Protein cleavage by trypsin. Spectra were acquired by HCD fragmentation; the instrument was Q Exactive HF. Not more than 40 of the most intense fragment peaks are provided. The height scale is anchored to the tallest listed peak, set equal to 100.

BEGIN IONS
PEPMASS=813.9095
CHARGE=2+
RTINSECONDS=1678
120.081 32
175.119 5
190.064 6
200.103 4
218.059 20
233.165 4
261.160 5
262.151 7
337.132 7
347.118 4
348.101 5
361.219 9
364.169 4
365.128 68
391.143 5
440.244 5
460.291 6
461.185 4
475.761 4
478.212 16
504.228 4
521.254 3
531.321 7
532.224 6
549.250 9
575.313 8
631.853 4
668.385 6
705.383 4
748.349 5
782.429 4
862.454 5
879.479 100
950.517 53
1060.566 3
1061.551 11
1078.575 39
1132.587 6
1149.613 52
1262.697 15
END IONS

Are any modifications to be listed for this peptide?
Nope.

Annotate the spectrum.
{"175.119": "y1", "262.151": "y2", "361.219": "y3", "460.291": "y4", "531.321": "y5", "668.385": "y6", "782.429": "y7", "879.479": "y8", "440.244": "y8^2+", "950.517": "y9", "475.761": "y9^2+", "1078.575": "y10", "1149.613": "y11", "575.313": "y11^2+", "1262.697": "y12", "631.853": "y12^2+", "705.383": "y13^2+", "218.059": "b2", "365.128": "b3", "478.212": "b4", "549.250": "b5", "748.349": "b7", "862.454": "y8-NH3", "1060.566": "y10-H2O", "1061.551": "y10-NH3", "1132.587": "y11-NH3", "347.118": "b3-H2O", "348.101": "b3-NH3", "461.185": "b4-NH3", "532.224": "b5-NH3", "190.064": "a2", "337.132": "a3", "521.254": "a5", "200.103": "AQ internal", "233.165": "FL-CO internal", "261.160": "FL internal", "364.169": "CFL internal", "120.081": "immonium F"}

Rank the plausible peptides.
NCFLAQAPNHAVVSR - high